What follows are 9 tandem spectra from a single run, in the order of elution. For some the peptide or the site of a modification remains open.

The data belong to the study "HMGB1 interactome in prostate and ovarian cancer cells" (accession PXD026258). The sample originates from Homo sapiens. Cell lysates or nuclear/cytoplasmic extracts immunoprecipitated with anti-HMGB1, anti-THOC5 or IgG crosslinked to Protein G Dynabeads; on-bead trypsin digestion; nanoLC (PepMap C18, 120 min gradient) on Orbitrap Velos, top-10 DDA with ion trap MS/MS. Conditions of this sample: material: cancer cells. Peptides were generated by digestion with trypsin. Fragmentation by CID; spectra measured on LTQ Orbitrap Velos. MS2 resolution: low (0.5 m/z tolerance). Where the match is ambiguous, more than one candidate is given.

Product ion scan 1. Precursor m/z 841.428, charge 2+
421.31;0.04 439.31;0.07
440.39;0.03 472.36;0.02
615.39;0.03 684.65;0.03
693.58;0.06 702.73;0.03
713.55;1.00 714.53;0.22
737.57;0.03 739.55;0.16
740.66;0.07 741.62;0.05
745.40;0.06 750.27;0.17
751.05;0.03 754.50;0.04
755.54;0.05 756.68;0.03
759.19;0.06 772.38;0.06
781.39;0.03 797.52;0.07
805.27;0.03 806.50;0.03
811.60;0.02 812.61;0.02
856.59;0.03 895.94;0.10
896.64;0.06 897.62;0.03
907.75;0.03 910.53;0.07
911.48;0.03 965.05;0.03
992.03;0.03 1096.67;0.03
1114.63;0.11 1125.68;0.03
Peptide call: QKVEGTEPTTAFNLF (prob. 60%)
Marked peaks:
910.53  y8
772.38  b7
754.50  b7-H2O
1125.68  b11-NH3
615.39  a6
1114.63  a11
750.27  b14-H2O²⁺ or b14-NH3²⁺
911.48  y8 isotope

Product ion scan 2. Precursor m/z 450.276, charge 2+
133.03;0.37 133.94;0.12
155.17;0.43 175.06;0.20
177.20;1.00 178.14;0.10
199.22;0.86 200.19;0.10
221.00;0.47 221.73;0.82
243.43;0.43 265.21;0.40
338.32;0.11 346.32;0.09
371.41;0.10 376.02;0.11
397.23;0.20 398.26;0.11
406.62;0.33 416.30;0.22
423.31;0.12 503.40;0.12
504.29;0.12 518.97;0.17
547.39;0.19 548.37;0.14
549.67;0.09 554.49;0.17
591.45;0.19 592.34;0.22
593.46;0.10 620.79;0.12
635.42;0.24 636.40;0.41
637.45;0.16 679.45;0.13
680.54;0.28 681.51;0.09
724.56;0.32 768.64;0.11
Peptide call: (+26)-KKNSQLR (prob. 35%)
Marked peaks:
175.06  y1
416.30  y3
503.40  y4
155.17  b1
397.23  b3
265.21  b2-H2O

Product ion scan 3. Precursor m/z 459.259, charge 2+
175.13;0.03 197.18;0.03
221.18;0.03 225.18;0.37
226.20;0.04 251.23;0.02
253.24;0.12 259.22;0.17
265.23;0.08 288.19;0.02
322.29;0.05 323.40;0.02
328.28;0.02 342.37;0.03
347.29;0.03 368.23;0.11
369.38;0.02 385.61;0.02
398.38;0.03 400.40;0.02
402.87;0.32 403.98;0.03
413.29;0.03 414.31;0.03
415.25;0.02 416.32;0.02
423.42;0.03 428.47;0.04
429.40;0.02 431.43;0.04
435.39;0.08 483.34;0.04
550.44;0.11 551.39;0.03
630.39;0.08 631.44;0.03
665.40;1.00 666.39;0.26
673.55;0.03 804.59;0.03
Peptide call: no confident match

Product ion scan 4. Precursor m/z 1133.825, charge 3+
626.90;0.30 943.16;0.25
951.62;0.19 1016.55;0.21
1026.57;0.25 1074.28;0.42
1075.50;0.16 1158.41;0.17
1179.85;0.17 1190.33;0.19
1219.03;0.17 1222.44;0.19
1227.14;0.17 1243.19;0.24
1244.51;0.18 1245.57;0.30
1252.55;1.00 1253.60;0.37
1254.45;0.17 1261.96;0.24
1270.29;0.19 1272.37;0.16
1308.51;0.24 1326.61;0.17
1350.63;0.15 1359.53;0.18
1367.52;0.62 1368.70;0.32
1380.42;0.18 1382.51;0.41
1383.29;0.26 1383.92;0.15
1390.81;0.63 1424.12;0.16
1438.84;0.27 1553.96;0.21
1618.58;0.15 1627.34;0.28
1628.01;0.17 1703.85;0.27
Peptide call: EHMPTLEEFFEEAIEQ(deam)ADPENMVENEYK (prob. 50%) or EHMPTLEEFFEEAIEQADPEN(deam)MVENEYK (prob. 10%)
Marked peaks for the first candidate:
1026.57  y8
1252.55  y10
626.90  y10²⁺
1367.52  y11
1438.84  y12
1390.81  b11
1703.85  b14
1074.28  b18²⁺
1244.51  b21²⁺
1359.53  b23²⁺
1424.12  b24²⁺
1350.63  y11-NH3 or b23-H2O²⁺
1253.60  y10 isotope
1368.70  y11 isotope

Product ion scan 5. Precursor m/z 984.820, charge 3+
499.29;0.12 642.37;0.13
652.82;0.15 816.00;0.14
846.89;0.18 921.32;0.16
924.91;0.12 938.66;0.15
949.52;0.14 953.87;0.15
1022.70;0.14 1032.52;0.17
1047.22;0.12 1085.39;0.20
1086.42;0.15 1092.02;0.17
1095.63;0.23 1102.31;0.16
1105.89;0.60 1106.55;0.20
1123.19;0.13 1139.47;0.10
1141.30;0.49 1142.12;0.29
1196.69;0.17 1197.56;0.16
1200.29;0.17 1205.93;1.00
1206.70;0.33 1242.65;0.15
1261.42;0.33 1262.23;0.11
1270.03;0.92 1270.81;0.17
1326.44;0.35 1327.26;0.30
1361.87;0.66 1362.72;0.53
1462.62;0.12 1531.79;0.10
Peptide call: VMALQEACEAYLVGLFEDTNLCAIHAK (prob. 90%)
Protein: Histone H3.1 (H3C1, P68431)
Marked peaks:
642.37  y6
1085.39  y10
1531.79  y14
816.00  y15²⁺
953.87  y17²⁺
1105.89  y20²⁺
1141.30  y21²⁺
1205.93  y22²⁺
1270.03  y23²⁺
846.89  y23³⁺
1326.44  y24²⁺
1196.69  y22-H2O²⁺ or y11-H2O
1361.87  y25²⁺ or y12
1086.42  y10 isotope

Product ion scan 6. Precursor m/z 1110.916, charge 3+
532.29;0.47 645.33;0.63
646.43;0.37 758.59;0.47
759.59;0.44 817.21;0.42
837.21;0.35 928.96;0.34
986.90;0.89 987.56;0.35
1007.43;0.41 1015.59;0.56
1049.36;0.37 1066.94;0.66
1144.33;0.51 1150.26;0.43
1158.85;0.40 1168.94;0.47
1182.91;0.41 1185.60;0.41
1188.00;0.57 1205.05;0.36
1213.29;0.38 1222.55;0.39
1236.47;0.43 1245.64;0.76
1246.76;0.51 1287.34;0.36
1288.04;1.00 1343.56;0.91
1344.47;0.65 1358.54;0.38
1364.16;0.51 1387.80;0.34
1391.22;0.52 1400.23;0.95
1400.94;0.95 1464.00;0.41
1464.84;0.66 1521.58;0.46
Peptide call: APGFALPELEHN(deam)LQLLIDLTEQEIIQNDR (prob. 45%) or APGFALPELEHNLQ(deam)LLIDLTEQEIIQNDR (prob. 20%)
Marked peaks for the first candidate:
532.29  y4
645.33  y5
758.59  y6
1015.59  y8
1245.64  y10
1387.80  y23²⁺
1158.85  b21²⁺
1222.55  b22²⁺
1287.34  b23²⁺
1400.23  b25²⁺
1521.58  b27²⁺
986.90  y25³⁺ or b18²⁺
1246.76  y10 isotope

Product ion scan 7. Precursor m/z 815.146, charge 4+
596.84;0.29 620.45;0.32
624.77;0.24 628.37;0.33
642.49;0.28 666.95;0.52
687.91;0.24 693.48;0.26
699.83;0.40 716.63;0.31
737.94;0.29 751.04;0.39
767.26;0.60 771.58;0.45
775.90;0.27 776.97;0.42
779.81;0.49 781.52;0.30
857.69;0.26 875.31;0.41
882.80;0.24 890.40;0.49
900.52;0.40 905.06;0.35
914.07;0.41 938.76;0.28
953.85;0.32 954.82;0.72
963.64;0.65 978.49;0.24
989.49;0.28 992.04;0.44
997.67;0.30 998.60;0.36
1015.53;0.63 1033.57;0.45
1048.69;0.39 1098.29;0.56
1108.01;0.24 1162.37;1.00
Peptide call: FQSSAVMALQEASEAYLVGLFEDTNLCAIH (prob. 90%)
Protein: Histone H3.2 (H3C15, Q71DI3)
Marked peaks:
771.58  y7
1015.53  y9
890.40  y16²⁺
954.82  y17²⁺
1033.57  y19²⁺
1098.29  y20²⁺
620.45  b6
596.84  b11²⁺
775.90  b15²⁺
857.69  b16²⁺
914.07  b17²⁺
963.64  b18²⁺
992.04  b19²⁺
1048.69  b20²⁺
1162.37  y21²⁺ or y10

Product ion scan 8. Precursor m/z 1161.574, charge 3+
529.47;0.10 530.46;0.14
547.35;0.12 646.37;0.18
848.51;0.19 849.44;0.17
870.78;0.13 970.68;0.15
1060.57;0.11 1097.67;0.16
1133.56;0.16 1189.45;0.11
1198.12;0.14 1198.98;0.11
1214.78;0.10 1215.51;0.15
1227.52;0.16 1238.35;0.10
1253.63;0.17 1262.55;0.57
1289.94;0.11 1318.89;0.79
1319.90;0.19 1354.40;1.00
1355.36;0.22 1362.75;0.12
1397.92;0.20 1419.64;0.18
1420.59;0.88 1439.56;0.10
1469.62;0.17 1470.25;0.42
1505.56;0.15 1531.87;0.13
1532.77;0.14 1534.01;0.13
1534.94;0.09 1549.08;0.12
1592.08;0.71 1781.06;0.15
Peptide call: [+26.0157]-FQSSAVMALQEASEAYLVGLFEDTNLCAIHAK (prob. 40%)
Marked peaks:
970.68  y9
1214.78  y11
1531.87  y14
1097.67  y20²⁺
1133.56  y21²⁺
1419.64  y26²⁺
547.35  b5
646.37  b6
848.51  b8
1505.56  b14
870.78  b16²⁺
1532.77  y14 isotope

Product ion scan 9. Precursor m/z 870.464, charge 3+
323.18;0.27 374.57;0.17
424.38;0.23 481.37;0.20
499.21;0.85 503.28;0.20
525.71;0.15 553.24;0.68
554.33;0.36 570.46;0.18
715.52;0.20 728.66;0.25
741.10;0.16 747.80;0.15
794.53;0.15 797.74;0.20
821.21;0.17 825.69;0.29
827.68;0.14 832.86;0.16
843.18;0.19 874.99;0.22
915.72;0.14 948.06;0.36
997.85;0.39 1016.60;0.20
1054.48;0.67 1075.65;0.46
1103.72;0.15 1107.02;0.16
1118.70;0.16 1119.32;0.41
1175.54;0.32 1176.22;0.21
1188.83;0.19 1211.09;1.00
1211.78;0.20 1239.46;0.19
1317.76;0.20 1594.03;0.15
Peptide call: VGATAAVYSAAILEYLTAEVLELAGN (prob. 90%)
Monoisotopic mass: 2608.3636 Da; Bond coverage: 14 of 25
Marked peaks:
503.28  y5
715.52  y7
915.72  y9
1016.60  y10
570.46  b7
1075.65  b12
1188.83  b13
1317.76  b14
741.10  b15²⁺
1594.03  b16
797.74  b16²⁺
948.06  b19²⁺
997.85  b20²⁺
1054.48  b21²⁺
1118.70  b22²⁺
1175.54  b23²⁺
1211.09  b24²⁺
1239.46  b25²⁺